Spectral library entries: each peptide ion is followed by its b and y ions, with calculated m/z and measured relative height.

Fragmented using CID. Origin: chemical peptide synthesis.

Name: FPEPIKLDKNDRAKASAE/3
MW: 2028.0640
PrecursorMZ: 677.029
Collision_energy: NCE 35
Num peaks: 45
219.098 1 y2
245.128 5 b2
253.134 1 y5++
288.653 1 y6++
306.130 1 y3
366.704 5 y7++
374.171 9 b3
377.167 1 y4
413.247 1 b7++
424.217 1 y8++
471.224 1 b4
481.239 3 y9++
505.262 2 y5
534.808 3 b9++
576.299 4 y6
584.308 5 b5
591.830 1 b10++
602.799 6 y11++
649.343 3 b11++
659.341 6 y12++
712.403 2 b6
723.389 15 y13++
727.394 2 b12++
732.400 7 y7
762.912 3 b13++
779.931 11 y14++
825.487 1 b7
826.960 5 b14++
828.457 77 y15++
847.427 6 y8
862.478 7 b15++
892.979 30 y16++
905.994 11 b16++
940.514 47 b8
941.505 100 y17++
941.513 100 b17++
961.470 3 y9
1068.609 1 b9
1089.565 4 y10
1182.652 1 b10
1204.592 2 y11
1297.679 1 b11
1317.676 2 y12
1445.771 1 y13
1524.817 1 b13

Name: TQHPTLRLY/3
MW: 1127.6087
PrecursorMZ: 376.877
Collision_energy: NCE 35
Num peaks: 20
182.081 5 y1
184.090 2 b3++
226.137 1 y3++
230.114 5 b2
232.616 1 b4++
282.679 1 y4++
283.140 4 b5++
295.165 2 y2
333.203 1 y5++
367.172 28 b3
381.729 100 y6++
417.733 1 b7++
464.225 1 b4
474.275 4 b8++
514.288 25 y8++
564.350 17 y4
565.273 6 b5
665.398 7 y5
678.357 1 b6
762.451 10 y6

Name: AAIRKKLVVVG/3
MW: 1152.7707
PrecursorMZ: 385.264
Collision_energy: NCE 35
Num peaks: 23
143.081 4 b2
175.108 11 y2
206.637 1 b4++
256.166 1 b3
274.176 1 y3
307.715 1 y6++
334.732 1 b6++
371.763 1 y7++
373.245 3 y4
391.274 1 b7++
412.267 2 b4
440.808 12 b8++
449.813 1 y8++
486.329 1 y5
490.342 100 b9++
506.355 10 y9++
539.877 91 b10++
540.362 49 b5
614.424 1 y6
668.457 1 b6
742.519 1 y7
781.541 1 b7
880.609 1 b8

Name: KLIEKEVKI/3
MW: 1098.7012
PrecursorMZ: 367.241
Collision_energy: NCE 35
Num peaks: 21
132.102 9 y1
180.136 1 y3++
242.186 2 b2
244.658 4 y4++
260.197 4 y2
306.708 1 b5++
308.705 19 y5++
359.265 12 y3
371.229 1 b6++
373.226 2 y6++
420.763 6 b7++
429.768 32 y7++
484.313 11 b4
486.310 100 y8++
488.308 15 y4
612.408 5 b5
616.403 3 y5
741.451 1 b6
745.445 5 y6
840.519 3 b7
858.529 1 y7

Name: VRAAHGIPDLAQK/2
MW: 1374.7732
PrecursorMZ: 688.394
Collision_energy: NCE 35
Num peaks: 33
256.177 2 b2
275.171 5 y2
296.669 1 b6++
327.214 2 b3
336.190 1 y6++
346.208 7 y3
353.211 3 b7++
398.251 5 b4
421.243 1 y8++
459.251 58 b9++
459.293 58 y4
489.772 1 y9++
515.793 11 b10++
525.291 12 y10++
535.310 15 b5
551.312 20 b11++
560.809 1 y11++
574.320 4 y5
592.331 13 b6
615.341 34 b12++
638.860 3 y12++
671.372 82 y6
705.415 100 b7
784.456 3 y7
802.468 3 b8
841.478 10 y8
917.495 73 b9
978.537 5 y9
1030.579 13 b10
1049.574 1 y10
1101.616 30 b11
1120.611 5 y11
1229.675 10 b12

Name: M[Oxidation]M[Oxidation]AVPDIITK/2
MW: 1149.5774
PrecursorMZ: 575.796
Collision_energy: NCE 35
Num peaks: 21
248.160 5 y2
295.078 18 b2
295.181 18 y5++
343.708 1 y6++
361.245 3 y3
366.115 17 b3
393.242 1 y7++
428.761 1 y8++
465.184 47 b4
474.329 13 y4
502.278 2 y9++
562.236 1 b5
589.356 1 y5
677.263 5 b6
686.408 100 y6
785.477 33 y7
790.347 4 b7
856.514 42 y8
903.431 5 b8
1003.549 2 y9
1004.479 3 b9

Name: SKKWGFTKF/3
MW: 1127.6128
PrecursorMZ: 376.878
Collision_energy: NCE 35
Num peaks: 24
166.086 61 y1
198.118 9 y3++
216.134 28 b2
265.658 17 b4++
271.652 8 y4++
294.169 17 b5++
294.181 17 y2
300.163 1 y5++
344.229 16 b3
367.703 24 b6++
393.203 7 y6++
395.229 30 y3
418.227 8 b7++
457.250 100 y7++
482.274 95 b8++
521.298 40 y8++
530.309 10 b4
542.297 14 y4
587.330 5 b5
599.319 20 y5
734.398 6 b6
785.398 11 y6
835.446 12 b7
913.493 1 y7

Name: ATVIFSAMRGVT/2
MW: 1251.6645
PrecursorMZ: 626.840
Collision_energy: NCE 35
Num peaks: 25
219.134 1 y2
272.160 2 b3
276.155 3 y3
361.187 1 y7++
385.245 7 b4
432.257 8 y4
434.721 1 y8++
489.265 15 b9++
491.263 1 y9++
517.776 27 b10++
532.313 8 b5
540.797 2 y10++
563.297 11 y5
567.310 100 b11++
591.321 1 y11++
634.334 5 y6
690.382 5 b7
721.366 16 y7
821.423 5 b8
868.435 19 y8
977.524 25 b9
981.519 5 y9
1034.545 33 b10
1080.587 1 y10
1133.614 13 b11

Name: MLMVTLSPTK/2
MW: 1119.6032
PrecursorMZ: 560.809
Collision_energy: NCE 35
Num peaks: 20
245.132 26 b2
248.160 3 y2
273.168 3 y5++
345.213 15 y3
373.226 13 y7++
376.172 18 b3
432.245 58 y4
438.747 19 y8++
475.241 80 b4
495.289 16 y9++
545.329 100 y5
576.288 5 b5
646.377 47 y6
689.372 30 b6
745.445 30 y7
776.404 14 b7
873.457 5 b8
876.486 50 y8
974.505 11 b9
989.570 7 y9